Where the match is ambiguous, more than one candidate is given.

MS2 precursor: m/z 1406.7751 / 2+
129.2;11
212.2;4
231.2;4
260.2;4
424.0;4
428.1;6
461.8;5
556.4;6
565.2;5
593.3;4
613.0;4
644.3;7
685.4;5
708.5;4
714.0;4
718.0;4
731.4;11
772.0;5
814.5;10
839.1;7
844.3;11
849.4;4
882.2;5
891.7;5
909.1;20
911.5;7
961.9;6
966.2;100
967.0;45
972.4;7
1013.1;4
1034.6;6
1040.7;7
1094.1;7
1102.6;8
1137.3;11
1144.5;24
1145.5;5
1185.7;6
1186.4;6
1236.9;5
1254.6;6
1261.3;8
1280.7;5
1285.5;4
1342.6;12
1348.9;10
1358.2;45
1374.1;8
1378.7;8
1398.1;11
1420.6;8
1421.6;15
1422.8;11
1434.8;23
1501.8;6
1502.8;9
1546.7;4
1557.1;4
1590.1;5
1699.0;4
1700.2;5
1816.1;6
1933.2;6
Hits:
- TLVNKEEPPKELPPAEPVLSPLEGTK - 0.90
Molecular formula: C127H210N30O41 | Calculated monoisotopic mass: 2811.5270 Da | Bond coverage: 11 of 25 | Taxon: Mus musculus | Measured neutral mass: 2811.536 Da
Fragment assignments:
  644.3 y6
  731.4 y7
  844.3 y8
  1040.7 y10
  1434.8 y14
  718.0 y14(2+)
  839.1 y16(2+)
  428.1 b4
  556.4 b5
  685.4 b6
  814.5 b7
  911.5 b8
  1378.7 b12
  129.2 y1-H2O
  231.2 y2-NH3
  1398.1 p-H2O(2+)

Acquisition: Digestion of the proteins employed trypsin. Which instrument and fragmentation? Orbitrap Fusion and HCD. The fragment scans are low resolution (about ±0.5 m/z).